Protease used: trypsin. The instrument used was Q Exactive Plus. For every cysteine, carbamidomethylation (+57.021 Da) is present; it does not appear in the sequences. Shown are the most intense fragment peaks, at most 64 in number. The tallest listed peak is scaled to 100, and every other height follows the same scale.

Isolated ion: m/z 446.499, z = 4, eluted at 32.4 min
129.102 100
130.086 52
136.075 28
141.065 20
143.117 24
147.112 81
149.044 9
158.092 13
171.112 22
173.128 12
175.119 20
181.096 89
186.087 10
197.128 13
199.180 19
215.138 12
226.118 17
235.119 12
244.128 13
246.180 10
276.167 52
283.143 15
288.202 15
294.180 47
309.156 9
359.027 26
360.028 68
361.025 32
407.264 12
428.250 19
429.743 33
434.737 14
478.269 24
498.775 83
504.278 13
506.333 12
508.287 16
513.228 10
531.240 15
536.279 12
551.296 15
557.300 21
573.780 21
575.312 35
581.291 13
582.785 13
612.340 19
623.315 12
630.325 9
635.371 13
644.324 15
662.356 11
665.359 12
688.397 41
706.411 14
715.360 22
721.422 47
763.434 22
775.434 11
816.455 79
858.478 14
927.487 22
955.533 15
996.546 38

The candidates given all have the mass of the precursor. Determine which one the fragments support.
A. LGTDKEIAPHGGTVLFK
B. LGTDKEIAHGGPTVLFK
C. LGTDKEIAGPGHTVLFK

LGTDKEIAPHGGTVLFK (A). Matched b and y ions: 12 for A, 9 for B and 9 for C.

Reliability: 99%
Interpreted peaks: y1-H2O 129.102 | y1-NH3 130.086 | a2 143.117 | y1 147.112 | b2 171.112 | y2 294.180 | y3 407.264 | y8^2+ 429.743 | y9^2+ 478.269 | y4 506.333 | y16^3+ 557.300 | b13-H2O^2+ 630.325 | b6 644.324 | y7 721.422 | y8 858.478 | y9 955.533